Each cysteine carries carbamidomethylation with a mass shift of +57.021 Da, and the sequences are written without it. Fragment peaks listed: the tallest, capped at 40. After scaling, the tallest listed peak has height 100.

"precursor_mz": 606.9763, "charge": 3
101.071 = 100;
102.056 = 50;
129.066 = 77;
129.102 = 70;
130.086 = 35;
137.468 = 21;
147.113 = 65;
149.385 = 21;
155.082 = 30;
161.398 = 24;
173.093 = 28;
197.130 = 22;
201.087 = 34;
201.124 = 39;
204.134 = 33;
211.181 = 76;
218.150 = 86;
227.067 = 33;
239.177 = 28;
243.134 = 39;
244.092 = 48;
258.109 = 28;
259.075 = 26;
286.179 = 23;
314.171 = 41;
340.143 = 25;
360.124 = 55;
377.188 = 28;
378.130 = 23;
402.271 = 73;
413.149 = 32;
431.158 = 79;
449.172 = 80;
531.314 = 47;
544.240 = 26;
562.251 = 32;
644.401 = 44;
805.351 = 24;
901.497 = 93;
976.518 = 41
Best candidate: EM(ox)TALQDLGAELEALAK
Reliability: confident
Alternatives: none
Formula: C77H131N19O29S | Calculated monoisotopic mass: 1817.9081 Da | Mass error: -0.6 ppm | Intensity explained: 77% | Cleavages seen: 10 of 16 | Protein match: Dual-action ribosomal maturation protein DarP (darP, Q0K886) | Location: 38-54 | Precursor neutral mass: 1817.907 Da | Order not fixed by the main ion series: E1-T3, Q6-D7, G9-E11, A14-L15
Fragment matches:
101.071 = 100 immonium Q;
102.056 = 50 a1;
129.066 = 77 int(GA);
129.102 = 70 y1-18;
130.086 = 35 y1-17;
137.468 = 21 ?;
147.113 = 65 y1;
149.385 = 21 ?;
155.082 = 30 int(TA-18);
161.398 = 24 ?;
173.093 = 28 int(TA);
197.130 = 22 ?;
201.087 = 34 int(AE);
201.124 = 39 y2-17;
204.134 = 33 ?;
211.181 = 76 ?;
218.150 = 86 y2;
227.067 = 33 ?;
239.177 = 28 ?;
243.134 = 39 int(EL);
244.092 = 48 int(QD);
258.109 = 28 int(GAE);
259.075 = 26 b2-18;
286.179 = 23 ?;
314.171 = 41 int(AEL);
340.143 = 25 ?;
360.124 = 55 b3-18;
377.188 = 28 ?;
378.130 = 23 b3;
402.271 = 73 y4;
413.149 = 32 ?;
431.158 = 79 b4-18;
449.172 = 80 b4;
531.314 = 47 y5;
544.240 = 26 b5-18;
562.251 = 32 b5;
644.401 = 44 y6;
805.351 = 24 b7;
901.497 = 93 y9;
976.518 = 41 ?

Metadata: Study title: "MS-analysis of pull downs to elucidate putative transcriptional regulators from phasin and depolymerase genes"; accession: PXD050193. Biological source: Cupriavidus necator H16. Recorded for this sample: strain: Re2058/pCB113 (derived from H16); material: promoter pull-down eluate from crude protein extract; medium: mineral salts medium with canola oil and urea; treatment: promoter DNA pull-down. The protein sample was treated with trypsin for digestion. Analysis was carried out on Q Exactive HF. The peak lists were processed by MaxQuant, which moves fragments of known charge to their 1+ m/z.